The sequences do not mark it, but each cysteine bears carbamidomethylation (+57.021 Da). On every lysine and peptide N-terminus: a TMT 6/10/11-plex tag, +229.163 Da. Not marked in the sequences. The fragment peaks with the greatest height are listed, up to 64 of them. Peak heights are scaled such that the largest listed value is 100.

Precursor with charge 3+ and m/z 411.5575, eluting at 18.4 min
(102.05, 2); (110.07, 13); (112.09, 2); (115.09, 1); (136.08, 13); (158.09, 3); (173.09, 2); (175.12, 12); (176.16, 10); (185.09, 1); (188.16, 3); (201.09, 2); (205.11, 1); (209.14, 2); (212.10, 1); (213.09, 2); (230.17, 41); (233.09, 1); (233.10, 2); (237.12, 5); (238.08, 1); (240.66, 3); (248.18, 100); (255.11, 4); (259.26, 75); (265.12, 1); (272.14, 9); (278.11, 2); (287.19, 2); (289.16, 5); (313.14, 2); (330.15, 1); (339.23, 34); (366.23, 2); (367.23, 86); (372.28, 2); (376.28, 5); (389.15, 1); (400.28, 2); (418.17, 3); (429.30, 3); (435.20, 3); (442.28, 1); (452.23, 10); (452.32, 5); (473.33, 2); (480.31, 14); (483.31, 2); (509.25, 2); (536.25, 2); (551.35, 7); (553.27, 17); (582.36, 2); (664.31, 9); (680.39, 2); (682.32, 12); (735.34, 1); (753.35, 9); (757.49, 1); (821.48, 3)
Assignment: HLAETYNR - confident, 99%
Calculated mass: 1231.6512 Da
Error: -0.4 ppm
Bonds covered: 7 of 7
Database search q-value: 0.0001
Protein match: Transketolase (tkt, P45694)
Protein positions: 133-140
Taxon: Bacillus subtilis
Residues whose order the peaks leave open: none
Fragment assignments: 175.12 is y1, 289.16 is y2, 452.23 is y3, 553.27 is y4, 682.32 is y5, 753.35 is y6, 367.23 is b1, 480.31 is b2, 240.66 is b2 2+, 551.35 is b3, 680.39 is b4, 158.09 is y1-NH3, 272.14 is y2-NH3, 435.20 is y3-NH3, 536.25 is y4-NH3, 664.31 is y5-H2O, 735.34 is y6-H2O, 339.23 is a1, 452.32 is a2, 173.09 is AE-CO internal, 201.09 is AE internal, 237.12 is TY-CO internal, 265.12 is TY internal, 278.11 is YN internal, 102.05 is E immonium, 110.07 is H immonium, 112.09 is R-NH3 immonium, 136.08 is Y immonium, 230.17 is whole tag

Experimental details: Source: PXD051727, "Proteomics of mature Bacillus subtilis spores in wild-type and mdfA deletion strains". Sample from Bacillus subtilis PY79. Sample conditions: strain: PY79; material: mature spores; extract: high pH reversed-phase peptide fraction; fraction: 6. Protein digestion was performed with trypsin. Analysis was carried out on Orbitrap Fusion.